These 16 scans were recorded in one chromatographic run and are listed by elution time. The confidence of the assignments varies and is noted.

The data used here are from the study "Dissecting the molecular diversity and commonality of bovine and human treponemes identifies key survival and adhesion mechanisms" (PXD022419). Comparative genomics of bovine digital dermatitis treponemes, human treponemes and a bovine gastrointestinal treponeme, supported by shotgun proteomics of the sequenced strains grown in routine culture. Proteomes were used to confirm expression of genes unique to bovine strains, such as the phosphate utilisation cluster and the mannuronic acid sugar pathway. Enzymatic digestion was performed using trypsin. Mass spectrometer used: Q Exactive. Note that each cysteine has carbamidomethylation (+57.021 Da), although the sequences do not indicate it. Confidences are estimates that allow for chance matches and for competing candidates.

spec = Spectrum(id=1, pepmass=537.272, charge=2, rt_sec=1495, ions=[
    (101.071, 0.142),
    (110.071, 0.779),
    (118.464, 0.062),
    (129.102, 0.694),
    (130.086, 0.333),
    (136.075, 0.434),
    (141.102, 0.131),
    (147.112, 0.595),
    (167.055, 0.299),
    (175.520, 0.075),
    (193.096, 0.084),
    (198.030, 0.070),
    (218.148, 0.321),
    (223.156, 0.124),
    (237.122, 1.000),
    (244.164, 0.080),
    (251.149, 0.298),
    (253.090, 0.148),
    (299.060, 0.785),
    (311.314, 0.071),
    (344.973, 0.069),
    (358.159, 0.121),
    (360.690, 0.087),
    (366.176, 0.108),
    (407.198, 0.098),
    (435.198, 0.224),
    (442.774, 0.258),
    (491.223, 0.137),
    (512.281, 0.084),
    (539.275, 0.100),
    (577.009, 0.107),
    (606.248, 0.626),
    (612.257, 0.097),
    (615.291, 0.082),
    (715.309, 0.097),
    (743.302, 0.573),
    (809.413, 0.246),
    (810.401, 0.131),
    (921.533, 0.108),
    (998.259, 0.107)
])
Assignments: y1 +K (147.112), y2 +A (218.148), y6++ (360.690), b4 (491.223), b5 +D (606.248), b6 +H (743.302), y1-H2O (129.102), y1-NH3 (130.086), a6 (715.309), internal IHD (366.176), imm Q (101.071), imm H (110.071)
Possible sequences:
* [-17.0265]-QEIHDHIAK - firm, 99%
Modifications: cyclisation to pyroglutamate on the N-terminus; Calculated monoisotopic mass: 1072.5302 Da

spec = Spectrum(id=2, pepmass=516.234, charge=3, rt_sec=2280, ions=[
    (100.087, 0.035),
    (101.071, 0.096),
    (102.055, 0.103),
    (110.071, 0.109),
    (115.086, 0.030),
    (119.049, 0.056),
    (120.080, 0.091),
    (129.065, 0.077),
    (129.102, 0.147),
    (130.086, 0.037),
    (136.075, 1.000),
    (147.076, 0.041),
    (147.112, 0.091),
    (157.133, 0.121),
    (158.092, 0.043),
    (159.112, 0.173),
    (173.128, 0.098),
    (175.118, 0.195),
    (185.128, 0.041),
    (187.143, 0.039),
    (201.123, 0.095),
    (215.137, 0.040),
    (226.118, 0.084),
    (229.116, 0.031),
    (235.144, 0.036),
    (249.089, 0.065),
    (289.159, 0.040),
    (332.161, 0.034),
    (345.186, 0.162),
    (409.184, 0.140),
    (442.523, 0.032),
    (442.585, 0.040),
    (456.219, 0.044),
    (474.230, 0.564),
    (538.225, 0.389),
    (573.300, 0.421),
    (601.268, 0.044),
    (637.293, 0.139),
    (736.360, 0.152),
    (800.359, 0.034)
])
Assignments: y1 +R (175.118), y3 +SM[+15.9949] (409.184), y4 +E (538.225), y5 +V (637.293), y6 +Y (800.359), b2 +AL (185.128), b3 +M[+15.9949] (332.161), y1-NH3 (158.092), y3-CH4SO (345.186), y4-CH4SO (474.230), y5-CH4SO (573.300), y6-CH4SO (736.360), b6-H2O (601.268), a2 (157.133), internal VE-CO (201.123), internal VE (229.116), internal M[+15.9949]T (249.089), imm Q (101.071), imm E (102.055), imm Y (136.075)
Possible sequences:
* ALM[+15.9949]TGEQYVESM[+15.9949]R - firm, 99%
Modifications: oxidation on M3 and oxidation on M12; Calculated monoisotopic mass: 1545.6803 Da

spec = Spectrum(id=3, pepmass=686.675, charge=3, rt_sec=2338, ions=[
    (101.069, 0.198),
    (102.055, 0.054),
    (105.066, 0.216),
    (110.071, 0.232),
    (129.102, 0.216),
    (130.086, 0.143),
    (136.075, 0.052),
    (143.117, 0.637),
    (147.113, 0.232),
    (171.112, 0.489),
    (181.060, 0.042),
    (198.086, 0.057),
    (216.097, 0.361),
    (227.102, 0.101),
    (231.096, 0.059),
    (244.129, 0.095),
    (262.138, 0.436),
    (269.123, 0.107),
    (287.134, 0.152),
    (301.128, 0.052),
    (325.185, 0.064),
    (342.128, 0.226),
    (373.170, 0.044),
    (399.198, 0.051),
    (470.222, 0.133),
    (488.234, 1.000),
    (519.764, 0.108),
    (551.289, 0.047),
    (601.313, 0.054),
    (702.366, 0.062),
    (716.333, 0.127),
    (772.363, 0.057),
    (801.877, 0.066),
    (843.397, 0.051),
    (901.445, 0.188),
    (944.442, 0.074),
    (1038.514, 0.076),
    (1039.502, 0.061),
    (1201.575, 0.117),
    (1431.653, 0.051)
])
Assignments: y1 +K (147.113), y2 +D (262.138), y4 +PE (488.234), y5 +L (601.313), y6 +T (702.366), y8 +AQ (901.445), y9 +H (1038.514), y9++ (519.764), y10 +Y (1201.575), y12 +TE (1431.653), y12++ (716.333), y17++ (944.442), b2 +VA (171.112), y1-H2O (129.102), y1-NH3 (130.086), y2-H2O (244.129), y3-H2O (373.170), y4-H2O (470.222), a2 (143.117), internal SQ-H2O (198.086), internal SQ (216.097), internal PE (227.102), internal TE (231.096), internal ASQ-H2O (269.123), internal ASQ (287.134), internal YH (301.128), internal PED (342.128), imm Q (101.069), imm E (102.055), imm H (110.071), imm Y (136.075)
Possible sequences:
* VASQAGITEYHAQTLPEDK - firm, 99%
Modifications: none; Calculated monoisotopic mass: 2057.0065 Da

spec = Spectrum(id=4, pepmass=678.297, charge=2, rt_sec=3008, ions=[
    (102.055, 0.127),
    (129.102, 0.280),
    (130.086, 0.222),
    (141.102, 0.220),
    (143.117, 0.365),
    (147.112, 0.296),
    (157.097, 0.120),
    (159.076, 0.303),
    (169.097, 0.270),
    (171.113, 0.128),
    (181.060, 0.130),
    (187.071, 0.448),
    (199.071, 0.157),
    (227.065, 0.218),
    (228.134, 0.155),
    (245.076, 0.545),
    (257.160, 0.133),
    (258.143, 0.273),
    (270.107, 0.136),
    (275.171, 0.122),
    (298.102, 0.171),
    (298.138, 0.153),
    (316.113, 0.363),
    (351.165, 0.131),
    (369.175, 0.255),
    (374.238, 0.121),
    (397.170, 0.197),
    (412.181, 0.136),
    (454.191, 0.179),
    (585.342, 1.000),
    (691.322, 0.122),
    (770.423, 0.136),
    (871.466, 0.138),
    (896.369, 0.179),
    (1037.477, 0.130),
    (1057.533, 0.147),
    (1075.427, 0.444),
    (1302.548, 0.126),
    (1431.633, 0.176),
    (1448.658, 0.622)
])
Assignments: y8 (896.369), imm E (102.055)
Possible sequences:
* TMNISAFDDEGR - tentative, 60%
* other - tentative, 40%
Apparently also in the isolation window: DALDATGQPPLMK/2 at m/z 678.84, with y1 (147.112), b2 (187.071), y5 (585.342), y7 (770.423), y8 (871.466), y10 (1057.533)

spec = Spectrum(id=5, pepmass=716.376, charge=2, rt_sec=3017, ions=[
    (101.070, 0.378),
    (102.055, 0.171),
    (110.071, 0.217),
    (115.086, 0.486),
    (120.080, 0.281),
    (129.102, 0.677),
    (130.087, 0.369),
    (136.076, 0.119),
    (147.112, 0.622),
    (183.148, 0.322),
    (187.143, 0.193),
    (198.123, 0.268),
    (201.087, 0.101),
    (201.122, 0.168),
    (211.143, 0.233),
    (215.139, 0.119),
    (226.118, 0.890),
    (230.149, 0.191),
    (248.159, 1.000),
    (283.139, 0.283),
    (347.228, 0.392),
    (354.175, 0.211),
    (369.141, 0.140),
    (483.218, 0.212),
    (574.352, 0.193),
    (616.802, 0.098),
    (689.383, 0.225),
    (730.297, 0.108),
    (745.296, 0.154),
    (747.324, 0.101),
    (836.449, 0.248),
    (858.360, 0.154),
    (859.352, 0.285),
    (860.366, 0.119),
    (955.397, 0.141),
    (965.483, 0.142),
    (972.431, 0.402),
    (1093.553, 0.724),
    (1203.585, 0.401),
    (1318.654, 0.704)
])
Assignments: y1 +K (147.112), y2 +T (248.159), y3 +V (347.228), y5 +NI (574.352), y6 +D (689.383), y7 +F (836.449), y8 +E (965.483), y10 +GA (1093.553), y12 +PQ (1318.654), b2 +IP (211.143), b9 (972.431), y1-H2O (129.102), y1-NH3 (130.087), y2-H2O (230.149), y11-H2O (1203.585), b9-NH3 (955.397), a2 (183.148), internal PQ-CO (198.123), internal AE (201.087), internal VT (201.122), internal PQ (226.118), internal PQG (283.139), internal PQGA (354.175), internal PQGAE (483.218), imm Q (101.070), imm E (102.055), imm F (120.080)
Possible sequences:
* IPQGAEFDNIVTK - firm, 99%
Modifications: none; Calculated monoisotopic mass: 1430.7405 Da

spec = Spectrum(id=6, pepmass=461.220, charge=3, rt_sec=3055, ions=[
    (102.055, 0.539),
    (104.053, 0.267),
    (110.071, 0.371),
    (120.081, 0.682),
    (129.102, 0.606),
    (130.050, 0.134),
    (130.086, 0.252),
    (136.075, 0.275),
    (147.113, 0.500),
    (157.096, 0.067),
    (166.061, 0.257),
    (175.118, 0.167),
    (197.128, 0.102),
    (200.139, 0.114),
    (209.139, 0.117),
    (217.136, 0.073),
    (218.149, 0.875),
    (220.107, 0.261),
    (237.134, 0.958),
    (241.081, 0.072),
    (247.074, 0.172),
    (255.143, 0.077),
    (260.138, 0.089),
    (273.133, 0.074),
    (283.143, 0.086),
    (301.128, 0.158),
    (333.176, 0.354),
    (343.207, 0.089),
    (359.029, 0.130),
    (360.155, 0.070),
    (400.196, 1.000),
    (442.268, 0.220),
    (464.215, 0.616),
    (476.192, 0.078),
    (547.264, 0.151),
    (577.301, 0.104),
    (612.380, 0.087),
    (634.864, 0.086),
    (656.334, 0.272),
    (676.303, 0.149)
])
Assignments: y1 +K (147.113), y2 +A (218.149), y3 +D (333.176), y4 +M (464.215), y5 +I (577.301), b2 +VH (237.134), b3 +Y (400.196), b4 +F (547.264), b5 +E (676.303), y1-H2O (129.102), y1-NH3 (130.086), y2-H2O (200.139), a2 (209.139), internal MD (247.074), internal HY-CO (273.133), internal HY (301.128), internal IMD (360.155), imm E (102.055), imm M (104.053), imm H (110.071), imm F (120.081), imm Y (136.075)
Possible sequences:
* VHYFEEIMDAK - firm, 99%
Modifications: none; Calculated monoisotopic mass: 1380.6384 Da

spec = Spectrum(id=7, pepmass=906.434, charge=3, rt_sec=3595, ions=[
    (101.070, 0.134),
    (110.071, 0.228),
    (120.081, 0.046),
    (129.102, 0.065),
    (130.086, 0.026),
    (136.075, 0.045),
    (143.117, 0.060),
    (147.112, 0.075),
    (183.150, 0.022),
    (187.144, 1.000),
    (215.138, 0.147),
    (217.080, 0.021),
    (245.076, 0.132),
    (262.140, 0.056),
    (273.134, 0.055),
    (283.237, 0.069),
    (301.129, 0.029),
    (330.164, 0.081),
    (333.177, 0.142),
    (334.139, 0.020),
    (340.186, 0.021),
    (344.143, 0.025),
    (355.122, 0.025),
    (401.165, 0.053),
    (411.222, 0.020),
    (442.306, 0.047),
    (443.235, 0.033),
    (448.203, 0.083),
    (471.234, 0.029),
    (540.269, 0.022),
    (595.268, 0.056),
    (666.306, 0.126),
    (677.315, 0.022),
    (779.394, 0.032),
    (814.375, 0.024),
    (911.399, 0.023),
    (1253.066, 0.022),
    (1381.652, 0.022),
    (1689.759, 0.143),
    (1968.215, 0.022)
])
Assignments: y1 +K (147.112), y2 +D (262.140), y3 +A (333.177), y4 +D (448.203), y5 +F (595.268), y6 +A (666.306), y7 +I (779.394), b2 +TI (215.138), b3 +D (330.164), y1-H2O (129.102), y1-NH3 (130.086), b5-H2O (540.269), a2 (187.144), internal DE-CO (217.080), internal DE (245.076), internal YH-CO (273.134), internal YH (301.129), internal AFD (334.139), internal PIE (340.186), internal DEV (344.143), internal DEVG (401.165), internal PIEA (411.222), internal GIYH (471.234), imm Q (101.070), imm H (110.071), imm F (120.081), imm Y (136.075)
Possible sequences:
* TIDEVGIYHPIEAEDQQIAFDADK - good, 90%
Modifications: none; Calculated monoisotopic mass: 2716.2868 Da

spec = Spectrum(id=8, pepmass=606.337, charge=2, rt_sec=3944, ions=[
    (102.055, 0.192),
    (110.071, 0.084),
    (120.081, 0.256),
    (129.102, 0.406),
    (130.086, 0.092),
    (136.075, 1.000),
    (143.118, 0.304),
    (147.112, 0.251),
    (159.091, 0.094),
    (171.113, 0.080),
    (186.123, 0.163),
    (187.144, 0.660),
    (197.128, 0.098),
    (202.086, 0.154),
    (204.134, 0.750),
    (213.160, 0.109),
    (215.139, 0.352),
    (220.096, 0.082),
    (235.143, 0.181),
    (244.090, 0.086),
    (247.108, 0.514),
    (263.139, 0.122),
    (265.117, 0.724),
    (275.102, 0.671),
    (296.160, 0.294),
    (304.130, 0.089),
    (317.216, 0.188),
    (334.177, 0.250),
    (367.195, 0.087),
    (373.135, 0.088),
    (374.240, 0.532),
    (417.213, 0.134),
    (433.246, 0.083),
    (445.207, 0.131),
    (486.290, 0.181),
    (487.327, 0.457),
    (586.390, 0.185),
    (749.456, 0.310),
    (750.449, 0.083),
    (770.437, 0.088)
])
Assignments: y1 +K (147.112), y2 +G (204.134), y3 +I (317.216), y4 +G (374.240), y5 +L (487.327), y6 +V (586.390), y7 +Y (749.456), y1-H2O (129.102), y1-NH3 (130.086), y2-H2O (186.123), b2-H2O (275.102), b4-H2O (445.207), a1 (102.055), a2 (265.117), internal GL-CO (143.118), internal GL (171.113), internal VL (213.160), internal YV-CO (235.143), internal YV (263.139), internal YGL (334.177), internal GLYV (433.246), imm Y (136.075)
Possible sequences:
* EYGLYVLGIGK - firm, 99%
Modifications: none; Calculated monoisotopic mass: 1210.6598 Da

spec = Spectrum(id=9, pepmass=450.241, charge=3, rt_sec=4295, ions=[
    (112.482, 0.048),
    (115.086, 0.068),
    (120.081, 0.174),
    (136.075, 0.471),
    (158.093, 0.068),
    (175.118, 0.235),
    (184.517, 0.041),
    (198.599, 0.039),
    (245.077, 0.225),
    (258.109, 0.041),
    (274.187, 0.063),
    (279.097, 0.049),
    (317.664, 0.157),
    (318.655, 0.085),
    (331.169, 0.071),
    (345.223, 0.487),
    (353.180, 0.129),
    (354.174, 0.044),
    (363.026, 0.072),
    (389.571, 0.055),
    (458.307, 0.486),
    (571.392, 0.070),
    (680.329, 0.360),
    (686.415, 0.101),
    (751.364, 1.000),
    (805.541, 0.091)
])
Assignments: y1 +R (175.118), y2 +V (274.187), y3 +A (345.223), y4 +L (458.307), y5 +L (571.392), y6 +D (686.415), b3 +AAD (258.109), y1-NH3 (158.093), a2 (115.086), internal DE (245.077), internal YD (279.097), imm Y (136.075)
Possible sequences:
* AADELYDLLAVR - firm, 99%
Modifications: none; Calculated monoisotopic mass: 1347.7034 Da

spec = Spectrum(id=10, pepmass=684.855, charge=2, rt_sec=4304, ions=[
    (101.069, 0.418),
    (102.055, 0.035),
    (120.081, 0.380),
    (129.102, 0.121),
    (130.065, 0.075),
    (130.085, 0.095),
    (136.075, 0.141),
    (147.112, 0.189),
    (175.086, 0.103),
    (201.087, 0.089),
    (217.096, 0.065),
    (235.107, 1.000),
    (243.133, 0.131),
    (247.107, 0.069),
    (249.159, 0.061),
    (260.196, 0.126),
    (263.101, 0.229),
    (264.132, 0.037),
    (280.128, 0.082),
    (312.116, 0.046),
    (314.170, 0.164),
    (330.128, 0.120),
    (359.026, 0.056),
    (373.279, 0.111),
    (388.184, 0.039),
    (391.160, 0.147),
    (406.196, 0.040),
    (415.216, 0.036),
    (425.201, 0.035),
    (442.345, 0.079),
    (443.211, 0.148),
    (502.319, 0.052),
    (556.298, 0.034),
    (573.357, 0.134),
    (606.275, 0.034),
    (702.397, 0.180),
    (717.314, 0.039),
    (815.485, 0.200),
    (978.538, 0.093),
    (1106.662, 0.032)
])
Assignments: y1 +K (147.112), y2 +I (260.196), y3 +L (373.279), y4 +E (502.319), y5 +A (573.357), y6 +E (702.397), y7 +L (815.485), y8 +Y (978.538), b2 +DF (263.101), b3 +Q (391.160), y1-H2O (129.102), y1-NH3 (130.085), a2 (235.107), internal EA (201.087), internal LE (243.133), internal EAE-H2O (312.116), internal LEA (314.170), internal EAE (330.128), internal YLE-H2O (388.184), internal YLE (406.196), internal LEAE (443.211), imm E (102.055), imm F (120.081), imm Y (136.075)
Possible sequences:
* DFQYLEAELIK - firm, 99%
Modifications: none; Calculated monoisotopic mass: 1367.6973 Da

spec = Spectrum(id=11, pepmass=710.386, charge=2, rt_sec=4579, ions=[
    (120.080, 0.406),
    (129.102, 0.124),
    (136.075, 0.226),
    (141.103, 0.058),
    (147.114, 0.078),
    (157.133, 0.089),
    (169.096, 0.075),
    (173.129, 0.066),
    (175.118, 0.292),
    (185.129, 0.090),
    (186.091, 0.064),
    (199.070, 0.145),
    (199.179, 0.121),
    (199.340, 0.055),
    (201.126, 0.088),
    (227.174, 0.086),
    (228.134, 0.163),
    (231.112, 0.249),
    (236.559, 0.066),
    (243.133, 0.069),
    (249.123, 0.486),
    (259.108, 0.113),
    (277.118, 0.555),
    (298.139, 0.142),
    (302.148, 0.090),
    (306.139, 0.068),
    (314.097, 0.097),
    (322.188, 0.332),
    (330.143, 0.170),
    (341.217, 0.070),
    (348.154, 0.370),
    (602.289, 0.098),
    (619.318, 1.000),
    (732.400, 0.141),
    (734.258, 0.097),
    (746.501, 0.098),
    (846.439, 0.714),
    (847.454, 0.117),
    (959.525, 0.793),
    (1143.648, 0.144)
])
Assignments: y1 +R (175.118), y2 +F (322.188), y5 +PAE (619.318), y6 +I (732.400), y7 +N (846.439), y8 +L (959.525), y10 +AL (1143.648), b2 +EF (277.118), b3 +A (348.154), y5-NH3 (602.289), b2-H2O (259.108), b3-H2O (330.143), a2 (249.123), internal PA-CO (141.103), internal AL-CO (157.133), internal PA (169.096), internal AL (185.129), internal LL-CO (199.179), internal LL (227.174), internal LN (228.134), internal PAE (298.139), internal LLN (341.217), imm F (120.080)
Possible sequences:
* EFALLNIPAEFR - firm, 99%
Modifications: none; Calculated monoisotopic mass: 1418.7558 Da

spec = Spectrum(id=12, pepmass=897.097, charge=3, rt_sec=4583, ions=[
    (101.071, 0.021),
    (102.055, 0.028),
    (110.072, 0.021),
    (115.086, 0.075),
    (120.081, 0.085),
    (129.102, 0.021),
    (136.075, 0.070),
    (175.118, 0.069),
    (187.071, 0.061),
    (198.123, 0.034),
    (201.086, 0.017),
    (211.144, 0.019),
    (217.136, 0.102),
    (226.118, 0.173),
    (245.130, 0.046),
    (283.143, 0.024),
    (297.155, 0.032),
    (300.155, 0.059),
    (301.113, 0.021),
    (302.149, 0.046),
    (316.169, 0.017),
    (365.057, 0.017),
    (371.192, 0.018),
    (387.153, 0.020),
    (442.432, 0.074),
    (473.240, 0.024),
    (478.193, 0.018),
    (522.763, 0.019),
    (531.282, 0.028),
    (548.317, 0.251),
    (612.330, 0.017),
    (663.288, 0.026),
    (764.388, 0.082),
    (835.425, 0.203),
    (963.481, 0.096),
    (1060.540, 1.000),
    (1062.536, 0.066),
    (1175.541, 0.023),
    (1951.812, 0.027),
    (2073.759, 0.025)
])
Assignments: y1 +R (175.118), y4 +PLY (548.317), y6 +SE (764.388), y7 +A (835.425), y8 +Q (963.481), y9 +P (1060.540), b2 +GE (187.071), b3 +L (300.155), b4 +A (371.192), b6 +EY (663.288), y4-NH3 (531.282), y8-H2O++ (473.240), internal PQ-CO (198.123), internal AE (201.086), internal IP (211.144), internal PQ (226.118), internal PQA (297.155), internal DNA (301.113), internal TFDN (478.193), imm Q (101.071), imm E (102.055), imm F (120.081), imm Y (136.075)
Possible sequences:
* GELAEYFSTFDNAAIPQASEPLYR - good, 90%
Modifications: none; Calculated monoisotopic mass: 2688.2708 Da

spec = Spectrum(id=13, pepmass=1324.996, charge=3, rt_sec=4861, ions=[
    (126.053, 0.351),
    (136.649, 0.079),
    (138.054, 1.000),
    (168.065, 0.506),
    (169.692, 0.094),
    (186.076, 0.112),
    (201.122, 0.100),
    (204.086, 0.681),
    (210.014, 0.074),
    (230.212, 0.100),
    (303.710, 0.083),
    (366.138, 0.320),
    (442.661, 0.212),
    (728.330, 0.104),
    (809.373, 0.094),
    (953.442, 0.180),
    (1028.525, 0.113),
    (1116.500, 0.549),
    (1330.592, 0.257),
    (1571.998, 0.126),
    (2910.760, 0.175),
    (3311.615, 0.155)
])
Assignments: y10 (953.442), y11 +Y (1116.500), y13 +DV (1330.592), b2 +VT (201.122)
Possible sequences:
* VTLSGAVERPGTYELAETETLAQLIDVYGSGYTAGANR - tentative, 60%
* other - tentative, 40%

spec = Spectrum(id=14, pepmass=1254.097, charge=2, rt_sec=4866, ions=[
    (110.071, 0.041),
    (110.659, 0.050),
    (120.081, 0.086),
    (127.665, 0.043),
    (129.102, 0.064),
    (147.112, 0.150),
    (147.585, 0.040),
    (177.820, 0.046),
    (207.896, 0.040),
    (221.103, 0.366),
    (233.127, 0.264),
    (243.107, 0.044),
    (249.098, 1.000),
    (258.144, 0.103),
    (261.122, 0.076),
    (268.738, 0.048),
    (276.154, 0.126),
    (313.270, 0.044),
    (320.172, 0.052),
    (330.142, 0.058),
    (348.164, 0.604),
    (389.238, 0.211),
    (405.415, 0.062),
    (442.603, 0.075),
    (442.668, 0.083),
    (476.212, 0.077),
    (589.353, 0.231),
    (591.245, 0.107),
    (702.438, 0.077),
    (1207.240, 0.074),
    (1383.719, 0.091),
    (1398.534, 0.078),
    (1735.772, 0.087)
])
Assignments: y1 +K (147.112), y2 +E (276.154), y3 +I (389.238), y5 +SL (589.353), y6 +I (702.438), y11 (1383.719), b2 +[-17.0265]-QH (249.098), b3 +V (348.164), y1-H2O (129.102), y2-H2O (258.144), a2 (221.103), a3 (320.172), internal PY-CO (233.127), internal NQ (243.107), internal PY (261.122), internal PYSQ (476.212), imm H (110.071), imm F (120.081)
Possible sequences:
* [-17.0265]-QHVPYSQDWYENQFISLIEK - good, 90%
Modifications: cyclisation to pyroglutamate on the N-terminus; Calculated monoisotopic mass: 2506.1805 Da

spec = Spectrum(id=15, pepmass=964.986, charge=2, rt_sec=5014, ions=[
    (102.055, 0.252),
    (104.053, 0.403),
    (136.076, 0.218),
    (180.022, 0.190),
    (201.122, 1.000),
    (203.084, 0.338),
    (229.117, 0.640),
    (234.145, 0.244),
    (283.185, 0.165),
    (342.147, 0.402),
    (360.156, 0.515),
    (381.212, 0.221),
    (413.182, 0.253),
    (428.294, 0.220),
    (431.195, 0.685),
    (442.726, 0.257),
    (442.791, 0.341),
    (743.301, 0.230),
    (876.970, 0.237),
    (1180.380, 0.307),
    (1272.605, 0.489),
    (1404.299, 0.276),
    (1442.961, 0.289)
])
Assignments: y2 +SK (234.145), y3 +F (381.212), y11 (1272.605), b2 +EV (229.117), b3 +M (360.156), b4 +A (431.195), b3-H2O (342.147), b4-H2O (413.182), a1 (102.055), a2 (201.122), internal MA (203.084), imm M (104.053)
Possible sequences:
* EVMAIIETFSNEALFSK - good, 90%
Modifications: none; Calculated monoisotopic mass: 1927.9601 Da

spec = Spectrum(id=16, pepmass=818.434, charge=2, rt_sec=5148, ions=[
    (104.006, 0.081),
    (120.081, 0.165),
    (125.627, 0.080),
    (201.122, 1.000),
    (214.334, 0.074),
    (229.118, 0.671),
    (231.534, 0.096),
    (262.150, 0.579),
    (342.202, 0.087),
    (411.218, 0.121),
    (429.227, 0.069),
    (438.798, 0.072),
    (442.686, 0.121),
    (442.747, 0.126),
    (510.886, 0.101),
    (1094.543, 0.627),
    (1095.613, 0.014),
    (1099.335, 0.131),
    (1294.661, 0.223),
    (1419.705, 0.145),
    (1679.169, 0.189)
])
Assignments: y2 +SR (262.150), y9 (1094.543), y11 +SI (1294.661), b2 +DI (229.118), b3 +L (342.202), b4 +S (429.227), b4-H2O (411.218), a2 (201.122), imm F (120.081)
Possible sequences:
* DILSISFEQLIDSR - good, 90%
Modifications: none; Calculated monoisotopic mass: 1634.8516 Da